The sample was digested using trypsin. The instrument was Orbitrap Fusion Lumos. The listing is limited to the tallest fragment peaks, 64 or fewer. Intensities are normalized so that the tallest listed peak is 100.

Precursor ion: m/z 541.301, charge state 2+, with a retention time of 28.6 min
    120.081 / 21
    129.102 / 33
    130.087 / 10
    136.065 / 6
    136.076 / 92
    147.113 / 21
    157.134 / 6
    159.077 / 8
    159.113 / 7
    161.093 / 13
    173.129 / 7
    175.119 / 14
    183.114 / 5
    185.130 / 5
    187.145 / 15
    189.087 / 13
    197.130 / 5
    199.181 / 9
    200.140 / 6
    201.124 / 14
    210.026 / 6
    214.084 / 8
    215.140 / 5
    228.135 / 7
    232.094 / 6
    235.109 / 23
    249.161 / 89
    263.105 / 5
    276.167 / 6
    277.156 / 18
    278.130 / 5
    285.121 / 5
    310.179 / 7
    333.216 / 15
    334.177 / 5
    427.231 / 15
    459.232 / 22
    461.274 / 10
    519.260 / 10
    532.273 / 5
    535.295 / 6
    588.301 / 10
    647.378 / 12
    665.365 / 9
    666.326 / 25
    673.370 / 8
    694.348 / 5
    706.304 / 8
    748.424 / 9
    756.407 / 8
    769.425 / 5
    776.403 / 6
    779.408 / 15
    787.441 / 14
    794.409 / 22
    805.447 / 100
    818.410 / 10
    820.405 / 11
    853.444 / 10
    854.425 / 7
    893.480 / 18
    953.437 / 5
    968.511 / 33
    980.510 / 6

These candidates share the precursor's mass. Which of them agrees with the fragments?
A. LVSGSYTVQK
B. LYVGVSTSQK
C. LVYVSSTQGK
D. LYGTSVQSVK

Pick D, LYGTSVQSVK. Number of matched b and y ions: 2 for A, 4 for B, 2 for C and 9 for D.

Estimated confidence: 99%
Peak annotations: 805.447 (y(8)); 136.076 (imm. Y); 249.161 (a(2)); 968.511 (y(9)); 129.102 (y(1)-H2O); 147.113 (y(1)); 277.156 (b(2)); 333.216 (y(3)); 787.441 (y(8)-H2O); 161.093 (internal TS-CO); 189.087 (internal TS); 647.378 (y(6)); 818.410 (b(8)-H2O); 461.274 (y(4)); 130.087 (y(1)-NH3); 748.424 (y(7)); 159.077 (internal GT); 228.135 (internal VQ); 200.140 (internal VQ-CO); 334.177 (b(3))